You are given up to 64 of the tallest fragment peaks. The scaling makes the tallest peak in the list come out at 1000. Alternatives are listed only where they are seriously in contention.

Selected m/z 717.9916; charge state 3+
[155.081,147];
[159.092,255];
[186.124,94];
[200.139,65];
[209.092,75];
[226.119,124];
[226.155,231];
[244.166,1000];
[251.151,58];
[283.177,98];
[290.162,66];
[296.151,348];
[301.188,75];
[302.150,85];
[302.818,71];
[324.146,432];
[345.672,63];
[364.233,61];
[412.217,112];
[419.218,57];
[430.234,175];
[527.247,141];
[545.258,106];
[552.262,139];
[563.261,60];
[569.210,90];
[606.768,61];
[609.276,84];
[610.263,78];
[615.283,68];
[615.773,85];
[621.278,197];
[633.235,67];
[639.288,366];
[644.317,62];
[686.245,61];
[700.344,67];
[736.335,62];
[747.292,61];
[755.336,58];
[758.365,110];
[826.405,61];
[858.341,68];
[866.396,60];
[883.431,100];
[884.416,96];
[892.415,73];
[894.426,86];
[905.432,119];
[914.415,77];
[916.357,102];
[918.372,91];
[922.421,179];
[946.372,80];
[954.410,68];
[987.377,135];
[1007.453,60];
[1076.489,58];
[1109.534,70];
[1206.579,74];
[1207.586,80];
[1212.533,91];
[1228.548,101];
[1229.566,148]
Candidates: not identified
Neutral mass: 2150.953 Da

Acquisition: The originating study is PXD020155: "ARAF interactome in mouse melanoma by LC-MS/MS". In terms of species, the sample is from Mus musculus. Sample conditions: strain: NRAS-mutated mouse melanoma cells; material: cultured melanoma cells; medium: HAM F-12 with 10% fetal bovine serum; extract: anti-ARAF immunoprecipitation, on-bead tryptic digest. Proteins were digested with trypsin. Fragmentation by HCD; spectra measured on Q Exactive HF-X.